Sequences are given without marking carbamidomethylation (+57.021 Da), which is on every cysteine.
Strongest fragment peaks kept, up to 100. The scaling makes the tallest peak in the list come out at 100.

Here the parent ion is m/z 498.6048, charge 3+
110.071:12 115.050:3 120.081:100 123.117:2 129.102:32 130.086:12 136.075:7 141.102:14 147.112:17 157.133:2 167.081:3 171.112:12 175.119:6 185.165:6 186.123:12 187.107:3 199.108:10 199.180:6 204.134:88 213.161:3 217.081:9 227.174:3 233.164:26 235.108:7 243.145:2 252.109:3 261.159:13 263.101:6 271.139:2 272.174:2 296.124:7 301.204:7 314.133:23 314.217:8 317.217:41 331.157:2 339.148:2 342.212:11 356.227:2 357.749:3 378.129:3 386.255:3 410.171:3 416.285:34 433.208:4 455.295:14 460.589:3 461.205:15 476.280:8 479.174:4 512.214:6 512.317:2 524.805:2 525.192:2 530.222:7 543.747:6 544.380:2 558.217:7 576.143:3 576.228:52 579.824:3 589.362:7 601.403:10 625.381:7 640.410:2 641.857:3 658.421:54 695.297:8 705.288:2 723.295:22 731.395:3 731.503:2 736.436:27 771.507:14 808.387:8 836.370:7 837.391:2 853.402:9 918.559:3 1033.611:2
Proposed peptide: PTDFDFLK[+114.0429]VIGK
Confidence: 0.99
Competing matches: none
Modified residues: a diglycine remnant of ubiquitin on K8
Formula: C70H108N16O20
Theoretical neutral mass: 1492.7926 Da
Precursor error: -0.0 ppm
Intensity explained: 76%
Peak annotations: 147.112 -> y1; 204.134 -> y2; 317.217 -> y3; 416.285 -> y4; 658.421 -> y5; 771.507 -> y6; 386.255 -> y6(2+); 199.108 -> b2; 314.133 -> b3; 461.205 -> b4; 576.228 -> b5; 723.295 -> b6; 129.102 -> y1-H2O; 130.086 -> y1-NH3; 186.123 -> y2-H2O; 187.107 -> y2-NH3; 296.124 -> b3-H2O; 558.217 -> b5-H2O; 705.288 -> b6-H2O; 171.112 -> a2; 433.208 -> a4; 695.297 -> a6; 185.165 -> VI-CO internal; 213.161 -> VI internal; 217.081 -> TD internal; 233.164 -> FL-CO internal; 235.108 -> DF-CO internal; 261.159 -> FL internal; 263.101 -> DF internal; 314.217 -> K[+114.0429]V-CO internal; 342.212 -> K[+114.0429]V internal; 356.227 -> LK[+114.0429] internal; 378.129 -> DFD internal; 410.171 -> FDF internal; 455.295 -> LK[+114.0429]V internal; 479.174 -> TDFD internal; 512.317 -> K[+114.0429]VIG internal; 525.192 -> DFDF internal; 120.081 -> immonium F

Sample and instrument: Sample origin: Mus musculus. Sample details: material: macrophages; treatment: interleukin-4; extract: K-ε-GG ubiquitin remnant peptide enrichment. enzyme=trypsin. Spectra were recorded on Q Exactive using HCD fragmentation.